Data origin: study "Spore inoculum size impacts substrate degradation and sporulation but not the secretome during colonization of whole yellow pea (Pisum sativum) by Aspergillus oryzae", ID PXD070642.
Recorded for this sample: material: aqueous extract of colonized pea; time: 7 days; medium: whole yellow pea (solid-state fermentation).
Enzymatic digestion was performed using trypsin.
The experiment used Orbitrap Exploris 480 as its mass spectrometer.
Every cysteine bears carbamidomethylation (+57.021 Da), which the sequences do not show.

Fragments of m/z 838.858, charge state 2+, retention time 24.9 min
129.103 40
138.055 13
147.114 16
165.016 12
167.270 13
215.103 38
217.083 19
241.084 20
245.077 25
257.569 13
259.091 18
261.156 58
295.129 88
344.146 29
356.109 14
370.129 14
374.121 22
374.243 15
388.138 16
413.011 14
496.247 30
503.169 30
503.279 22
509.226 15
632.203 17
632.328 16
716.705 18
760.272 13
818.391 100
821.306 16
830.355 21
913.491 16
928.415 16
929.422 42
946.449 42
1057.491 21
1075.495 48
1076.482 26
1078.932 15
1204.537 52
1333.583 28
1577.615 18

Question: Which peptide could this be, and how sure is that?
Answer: VDEEEEQGEEEINK, firm

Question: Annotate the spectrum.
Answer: y1-H2O+ 129.103 | y1+ 147.114 | b2+ 215.103 | internal DE-CO 217.083 | internal EE-H2O 241.084 | internal DE 245.077 | internal EE 259.091 | y2+ 261.156 | b3+ 344.146 | internal DEE-H2O 356.109 | internal DEE 374.121 | y3+ 374.243 | internal EEE 388.138 | y4+ 503.279 | y5+ 632.328 | y7+ 818.391 | precursor-NH3++ 830.355 | y8-NH3+ 929.422 | y8+ 946.449 | y9-H2O+ 1057.491 | y9+ 1075.495 | y10+ 1204.537 | y11+ 1333.583

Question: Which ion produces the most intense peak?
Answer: m/z 818.391 is assigned as y7+, that is, the last 7 residues (GEEEINK), charge 1+.

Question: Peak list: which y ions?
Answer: y1, y2, y3, y4, y5, y7, y8, y9, y10 and y11.